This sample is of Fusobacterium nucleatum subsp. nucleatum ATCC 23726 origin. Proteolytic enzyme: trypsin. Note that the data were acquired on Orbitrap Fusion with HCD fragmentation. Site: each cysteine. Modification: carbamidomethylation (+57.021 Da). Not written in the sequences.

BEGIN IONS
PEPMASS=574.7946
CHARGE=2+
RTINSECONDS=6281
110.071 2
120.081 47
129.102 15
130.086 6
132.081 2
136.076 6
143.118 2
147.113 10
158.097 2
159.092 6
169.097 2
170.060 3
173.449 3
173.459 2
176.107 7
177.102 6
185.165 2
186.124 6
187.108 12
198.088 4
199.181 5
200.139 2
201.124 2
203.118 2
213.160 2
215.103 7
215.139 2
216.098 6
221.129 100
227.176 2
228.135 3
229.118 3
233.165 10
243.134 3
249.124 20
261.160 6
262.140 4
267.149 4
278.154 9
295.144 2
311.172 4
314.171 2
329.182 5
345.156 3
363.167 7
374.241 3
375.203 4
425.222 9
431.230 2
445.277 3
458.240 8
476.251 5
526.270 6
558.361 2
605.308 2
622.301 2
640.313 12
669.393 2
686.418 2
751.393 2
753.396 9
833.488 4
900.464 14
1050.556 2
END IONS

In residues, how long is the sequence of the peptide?
9 residues in total.

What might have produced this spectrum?
TFFINTFMK [0.99]

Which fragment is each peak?
221.13: a2, 120.08: imm F, 249.12: b2, 129.10: y1-H2O, 900.46: y7, 640.31: y5, 147.11: y1, 233.17: int(FI-CO), 753.40: y6, 278.15: y2, 425.22: y3, 363.17: int(NTF), 261.16: int(FI), 130.09: y1-NH3, 216.10: int(NT), 526.27: y4, 476.25: int(FINT), 329.18: int(INT), 375.20: int(FIN), 267.15: int(FF-CO), 311.17: int(INT-H2O), 198.09: int(NT-H2O), 345.16: int(NTF-H2O), 228.14: int(IN), 295.14: int(FF), 605.31: b5-H2O, 200.14: int(IN-CO), 622.30: y5-H2O

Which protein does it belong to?
Guanylate cyclase domain-containing protein (HMPREF0397_1663, D5REM8), residues 117 to 125.